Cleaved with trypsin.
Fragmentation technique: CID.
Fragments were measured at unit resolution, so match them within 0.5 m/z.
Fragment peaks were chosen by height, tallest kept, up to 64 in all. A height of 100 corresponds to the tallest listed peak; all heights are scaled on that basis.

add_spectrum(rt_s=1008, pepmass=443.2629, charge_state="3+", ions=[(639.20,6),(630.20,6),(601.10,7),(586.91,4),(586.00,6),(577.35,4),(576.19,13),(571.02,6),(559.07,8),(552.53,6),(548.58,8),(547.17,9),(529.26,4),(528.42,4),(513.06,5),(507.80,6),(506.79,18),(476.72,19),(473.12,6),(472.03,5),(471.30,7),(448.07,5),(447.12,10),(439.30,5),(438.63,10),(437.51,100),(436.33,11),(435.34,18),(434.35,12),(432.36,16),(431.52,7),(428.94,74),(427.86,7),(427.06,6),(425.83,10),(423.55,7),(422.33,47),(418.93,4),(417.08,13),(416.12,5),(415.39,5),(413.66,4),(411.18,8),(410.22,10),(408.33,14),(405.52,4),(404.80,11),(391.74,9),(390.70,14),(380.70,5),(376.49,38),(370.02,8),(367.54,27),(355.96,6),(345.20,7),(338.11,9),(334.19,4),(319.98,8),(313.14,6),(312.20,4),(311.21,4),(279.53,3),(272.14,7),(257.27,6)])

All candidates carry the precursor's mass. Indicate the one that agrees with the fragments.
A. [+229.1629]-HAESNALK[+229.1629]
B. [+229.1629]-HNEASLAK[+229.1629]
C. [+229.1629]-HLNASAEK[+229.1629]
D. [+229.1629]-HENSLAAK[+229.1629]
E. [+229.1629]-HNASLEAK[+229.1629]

E ([+229.1629]-HNASLEAK[+229.1629]). Matched ions (b and y): 5 for A, 4 for B, 4 for C, 6 for D and 9 for E.

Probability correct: 0.95
Assignments: y1 at 376.49, b6-18^2 at 432.36, p-18^3 at 437.51, b7^2 at 476.72, y3 at 576.19, y3+i at 577.35